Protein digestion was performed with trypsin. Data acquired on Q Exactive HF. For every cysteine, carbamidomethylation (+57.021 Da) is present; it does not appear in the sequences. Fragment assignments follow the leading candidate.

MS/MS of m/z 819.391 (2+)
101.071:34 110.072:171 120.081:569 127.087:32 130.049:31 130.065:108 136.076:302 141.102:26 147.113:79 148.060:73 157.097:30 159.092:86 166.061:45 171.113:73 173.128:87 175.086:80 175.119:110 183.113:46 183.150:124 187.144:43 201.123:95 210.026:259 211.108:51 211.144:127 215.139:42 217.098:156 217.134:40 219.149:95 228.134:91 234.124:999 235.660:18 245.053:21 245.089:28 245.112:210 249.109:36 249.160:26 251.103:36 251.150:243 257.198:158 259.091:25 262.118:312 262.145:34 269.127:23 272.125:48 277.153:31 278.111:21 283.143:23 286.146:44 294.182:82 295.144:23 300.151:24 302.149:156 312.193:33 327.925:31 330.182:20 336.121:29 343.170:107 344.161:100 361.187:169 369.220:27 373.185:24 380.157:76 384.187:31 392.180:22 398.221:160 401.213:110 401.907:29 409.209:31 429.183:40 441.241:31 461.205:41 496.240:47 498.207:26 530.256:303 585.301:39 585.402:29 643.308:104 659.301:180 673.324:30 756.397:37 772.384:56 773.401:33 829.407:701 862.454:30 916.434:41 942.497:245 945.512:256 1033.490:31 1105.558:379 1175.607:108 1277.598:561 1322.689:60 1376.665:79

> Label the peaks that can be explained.
| m/z | ion |
|---|---|
| 148.060 | y1 +E |
| 245.112 | y2 +P |
| 401.213 | y3 +R |
| 530.256 | y4 +E |
| 659.301 | y5 +E |
| 772.384 | y6 +L |
| 829.407 | y7 +G |
| 942.497 | y8 +L |
| 1105.558 | y9 +Y |
| 1277.598 | y11 +GD |
| 1376.665 | y12 +V |
| 262.118 | b2 +NF |
| 361.187 | b3 +V |
| 130.049 | y1-H2O |
| 384.187 | y3-NH3 |
| 245.089 | b2-NH3 |
| 343.170 | b3-H2O |
| 344.161 | b3-NH3 |
| 234.124 | a2 |
| 157.097 | int. VG |
| 171.113 | int. LG |
| 249.160 | int. YL-CO |
| 259.091 | int. EE |
| 272.125 | int. VGD |
| 277.153 | int. YL |
| 336.121 | int. GDY |
| 392.180 | int. DYL |
| 120.081 | imm F |
| 136.076 | imm Y |

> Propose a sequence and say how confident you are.
NFVGDYLGLEERPE (near certain, 99%)

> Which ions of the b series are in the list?
b2 and b3.

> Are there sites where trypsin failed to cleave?
Count: 0.